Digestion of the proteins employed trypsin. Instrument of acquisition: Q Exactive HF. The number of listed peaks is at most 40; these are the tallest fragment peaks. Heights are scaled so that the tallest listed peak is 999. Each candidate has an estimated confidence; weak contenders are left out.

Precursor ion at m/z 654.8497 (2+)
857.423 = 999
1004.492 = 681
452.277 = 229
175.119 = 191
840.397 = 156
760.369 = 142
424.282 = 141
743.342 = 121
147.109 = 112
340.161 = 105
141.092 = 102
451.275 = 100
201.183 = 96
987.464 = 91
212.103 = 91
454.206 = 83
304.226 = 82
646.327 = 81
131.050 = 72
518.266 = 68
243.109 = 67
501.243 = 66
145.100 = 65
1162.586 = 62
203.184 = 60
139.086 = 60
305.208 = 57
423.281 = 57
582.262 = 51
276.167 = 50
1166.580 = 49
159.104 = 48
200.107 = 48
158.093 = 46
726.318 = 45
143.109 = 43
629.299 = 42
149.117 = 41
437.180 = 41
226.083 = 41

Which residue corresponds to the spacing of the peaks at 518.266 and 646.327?
With a residue mass of 128.059, glutamine (Q) matches the gap of 128.061.

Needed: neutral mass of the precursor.
Result 1307.685 Da; calc: (m/z − 1.00728) × 2.

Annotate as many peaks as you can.
175.119  y1
276.167  y2
518.266  y4
646.327  y5
760.369  y6
857.423  y7
452.277  b1
158.093  y1-17
501.243  y4-17
629.299  y5-17
743.342  y6-17
840.397  y7-17
424.282  a1
212.103  internal-PN
243.109  internal-NQ
340.161  internal-PNQ
454.206  internal-PNQN
582.262  internal-PNQNQ

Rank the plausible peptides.
1. [+304.2054]-FPNQNQTR - near certain, 99%

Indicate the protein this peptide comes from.
Uncharacterized protein (A0A8C2RFA6), residues 23 to 30 (not unique: other genes encoding it, 3).